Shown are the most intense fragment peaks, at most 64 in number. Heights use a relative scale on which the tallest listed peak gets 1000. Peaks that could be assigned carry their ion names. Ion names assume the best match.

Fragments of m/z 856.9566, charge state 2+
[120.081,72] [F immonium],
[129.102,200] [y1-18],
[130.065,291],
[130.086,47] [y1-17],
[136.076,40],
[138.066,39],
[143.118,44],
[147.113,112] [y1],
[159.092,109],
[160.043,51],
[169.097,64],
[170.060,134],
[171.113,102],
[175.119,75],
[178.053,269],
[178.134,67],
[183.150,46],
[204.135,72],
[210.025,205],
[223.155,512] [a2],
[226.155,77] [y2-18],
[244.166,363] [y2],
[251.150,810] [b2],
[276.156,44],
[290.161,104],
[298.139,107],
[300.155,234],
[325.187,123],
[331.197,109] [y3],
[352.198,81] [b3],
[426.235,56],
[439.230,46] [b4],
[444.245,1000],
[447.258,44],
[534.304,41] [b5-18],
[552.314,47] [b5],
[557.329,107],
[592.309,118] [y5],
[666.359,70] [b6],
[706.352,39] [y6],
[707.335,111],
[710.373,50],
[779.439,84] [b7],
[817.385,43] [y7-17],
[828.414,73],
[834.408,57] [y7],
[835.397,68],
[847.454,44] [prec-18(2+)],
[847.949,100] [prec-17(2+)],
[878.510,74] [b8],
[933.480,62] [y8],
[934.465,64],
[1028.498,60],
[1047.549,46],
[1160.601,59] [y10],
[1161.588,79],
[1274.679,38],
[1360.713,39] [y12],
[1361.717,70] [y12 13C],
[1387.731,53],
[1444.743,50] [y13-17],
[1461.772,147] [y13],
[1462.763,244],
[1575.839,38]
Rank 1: HLTSLNLVQNNFSPK at M+1
ID confidence: 90%
Explained intensity: 45%; Cleavages seen: 12 of 14

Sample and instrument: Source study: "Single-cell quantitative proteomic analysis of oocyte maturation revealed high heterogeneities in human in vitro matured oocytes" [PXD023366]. Organism of origin: Homo sapiens. Single-cell label-free proteomics compared human oocytes at the germinal vesicle (immature) stage with metaphase II oocytes matured in vitro or in vivo, to describe protein changes during maturation and heterogeneity of in vitro matured oocytes. Several oocytes were often taken from the same donor. Recorded for this sample: material: oocyte (single cell); time: metaphase II; treatment: in vitro maturation. Digestion: trypsin. The fragmentation method was HCD, and the measurements were made on Q Exactive HF.